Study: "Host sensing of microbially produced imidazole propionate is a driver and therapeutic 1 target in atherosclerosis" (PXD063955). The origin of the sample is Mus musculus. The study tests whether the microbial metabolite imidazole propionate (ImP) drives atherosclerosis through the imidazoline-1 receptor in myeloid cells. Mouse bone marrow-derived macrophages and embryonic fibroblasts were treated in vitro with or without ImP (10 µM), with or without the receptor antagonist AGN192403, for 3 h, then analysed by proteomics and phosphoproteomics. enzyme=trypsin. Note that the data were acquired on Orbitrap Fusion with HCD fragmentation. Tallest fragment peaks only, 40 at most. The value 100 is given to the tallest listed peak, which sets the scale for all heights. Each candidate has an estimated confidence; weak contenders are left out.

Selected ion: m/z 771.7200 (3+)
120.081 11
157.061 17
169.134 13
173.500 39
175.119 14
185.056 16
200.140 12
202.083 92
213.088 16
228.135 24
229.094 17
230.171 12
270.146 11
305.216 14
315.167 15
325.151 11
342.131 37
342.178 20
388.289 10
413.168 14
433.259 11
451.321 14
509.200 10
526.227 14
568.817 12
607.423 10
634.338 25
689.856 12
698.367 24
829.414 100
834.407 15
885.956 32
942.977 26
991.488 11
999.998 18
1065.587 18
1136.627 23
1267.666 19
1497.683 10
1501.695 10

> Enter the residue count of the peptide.
Residue count: 17.

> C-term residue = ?
The residue is arginine (R).

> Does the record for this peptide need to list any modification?
Affirmative: a TMTpro tag on K16.

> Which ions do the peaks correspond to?
175.119 is y(1), 607.423 is y(2), 433.259 is y(4)^2, 1065.587 is y(6), 1136.627 is y(7), 568.817 is y(7)^2, 1267.666 is y(8), 634.338 is y(8)^2, 698.367 is y(9)^2, 829.414 is y(11)^2, 885.956 is y(12)^2, 942.977 is y(13)^2, 999.998 is y(14)^2, 202.083 is b(2), 315.167 is b(3), 689.856 is y(9)-NH3^2, 991.488 is y(14)-NH3^2, 185.056 is b(2)-NH3, 526.227 is b(5)-NH3, 200.140 is int. NL-CO, 228.135 is int. NL, 229.094 is int. NN, 342.178 is int. NLN, 120.081 is F immonium, 305.216 is intact tag

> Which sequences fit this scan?
SNLNNIDFQMAAEEEK(tmtpro)R
P(correct): 99%

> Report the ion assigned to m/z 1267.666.
At m/z 1267.666 the ion is y(8), which denotes the last 8 residues (MAAEEEKR), charge 1+.